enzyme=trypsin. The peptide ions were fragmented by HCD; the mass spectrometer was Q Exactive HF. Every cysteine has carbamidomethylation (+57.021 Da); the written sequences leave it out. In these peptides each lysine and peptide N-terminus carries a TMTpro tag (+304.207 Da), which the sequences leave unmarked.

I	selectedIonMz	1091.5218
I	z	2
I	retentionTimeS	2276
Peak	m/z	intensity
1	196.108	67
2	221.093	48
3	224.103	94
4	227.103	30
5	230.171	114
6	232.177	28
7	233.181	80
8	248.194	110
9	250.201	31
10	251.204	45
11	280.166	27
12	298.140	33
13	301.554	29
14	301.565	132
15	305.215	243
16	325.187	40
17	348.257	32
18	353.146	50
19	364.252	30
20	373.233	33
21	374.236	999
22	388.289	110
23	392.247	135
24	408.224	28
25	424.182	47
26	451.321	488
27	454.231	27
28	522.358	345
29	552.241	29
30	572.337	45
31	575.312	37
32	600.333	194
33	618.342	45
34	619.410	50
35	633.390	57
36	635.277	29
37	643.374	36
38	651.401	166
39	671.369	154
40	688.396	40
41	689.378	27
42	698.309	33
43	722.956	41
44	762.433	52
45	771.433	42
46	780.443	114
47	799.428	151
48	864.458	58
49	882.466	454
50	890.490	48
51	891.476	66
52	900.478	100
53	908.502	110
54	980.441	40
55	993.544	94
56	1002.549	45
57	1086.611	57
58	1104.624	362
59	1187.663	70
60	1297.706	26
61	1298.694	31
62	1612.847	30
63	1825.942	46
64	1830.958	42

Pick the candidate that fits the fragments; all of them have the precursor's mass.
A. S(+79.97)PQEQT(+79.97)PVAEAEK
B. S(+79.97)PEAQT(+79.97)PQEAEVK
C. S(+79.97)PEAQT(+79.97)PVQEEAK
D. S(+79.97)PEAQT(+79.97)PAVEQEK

It's C: S(+79.97)PEAQT(+79.97)PVQEEAK. Matching b and y ions: 3 for A, 3 for B, 7 for C and 3 for D.

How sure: 99%
Peak labels: 298.140: int PEA, 305.215: cleaved tag, 325.187: int PVQ, 451.321: y1, 454.231: int PVQE, 522.358: y2, 600.333: b3-H3PO4, 633.390: y3-H2O, 651.401: y3, 671.369: b4-H3PO4, 698.309: b3, 762.433: y4-H2O, 780.443: y4, 799.428: b5-H3PO4, 890.490: y5-H2O, 891.476: y5-NH3, 908.502: y5, 980.441: b6-H3PO4, 1086.611: y7-H2O, 1104.624: y7, 1187.663: y8-H3PO4, 1612.847: y12-H3PO4